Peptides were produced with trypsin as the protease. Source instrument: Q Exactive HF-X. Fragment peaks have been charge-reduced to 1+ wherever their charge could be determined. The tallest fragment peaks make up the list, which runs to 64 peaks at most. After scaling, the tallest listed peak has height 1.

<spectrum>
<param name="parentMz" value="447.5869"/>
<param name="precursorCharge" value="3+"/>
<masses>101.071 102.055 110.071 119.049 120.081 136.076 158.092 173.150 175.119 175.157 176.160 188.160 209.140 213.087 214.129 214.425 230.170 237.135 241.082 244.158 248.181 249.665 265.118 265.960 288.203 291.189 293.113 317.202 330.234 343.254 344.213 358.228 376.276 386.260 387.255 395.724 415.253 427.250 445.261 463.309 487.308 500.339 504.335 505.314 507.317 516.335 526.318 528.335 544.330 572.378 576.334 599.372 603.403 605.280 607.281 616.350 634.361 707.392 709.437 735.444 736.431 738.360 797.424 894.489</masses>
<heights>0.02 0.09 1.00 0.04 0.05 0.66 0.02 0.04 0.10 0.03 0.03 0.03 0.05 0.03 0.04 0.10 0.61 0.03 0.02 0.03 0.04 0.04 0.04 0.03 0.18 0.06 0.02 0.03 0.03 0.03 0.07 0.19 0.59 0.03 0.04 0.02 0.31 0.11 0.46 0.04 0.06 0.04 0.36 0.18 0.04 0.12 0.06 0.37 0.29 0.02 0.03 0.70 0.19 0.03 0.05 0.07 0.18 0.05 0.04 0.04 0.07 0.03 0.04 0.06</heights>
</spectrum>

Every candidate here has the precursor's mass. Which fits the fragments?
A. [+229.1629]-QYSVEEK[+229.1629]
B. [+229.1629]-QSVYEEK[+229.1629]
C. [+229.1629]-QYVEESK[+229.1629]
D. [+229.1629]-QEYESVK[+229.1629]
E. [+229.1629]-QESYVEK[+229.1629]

[+229.1629]-QSVYEEK[+229.1629], choice B. The counts of b and y ions that match are 5 for A, 8 for B, 3 for C, 2 for D and 3 for E.

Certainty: very high, 99%
Peak identities: 376.276 -> y1 | 505.314 -> y2 | 634.361 -> y3 | 797.424 -> y4 | 358.228 -> b1 | 445.261 -> b2 | 544.330 -> b3 | 707.392 -> b4 | 487.308 -> y2-H2O | 244.158 -> y2-H2O²⁺ | 616.350 -> y3-H2O | 427.250 -> b2-H2O | 526.318 -> b3-H2O | 330.234 -> a1 | 516.335 -> a3 | 101.071 -> Imm-Q | 102.055 -> Imm-E | 136.076 -> Imm-Y | 230.170 -> tag ion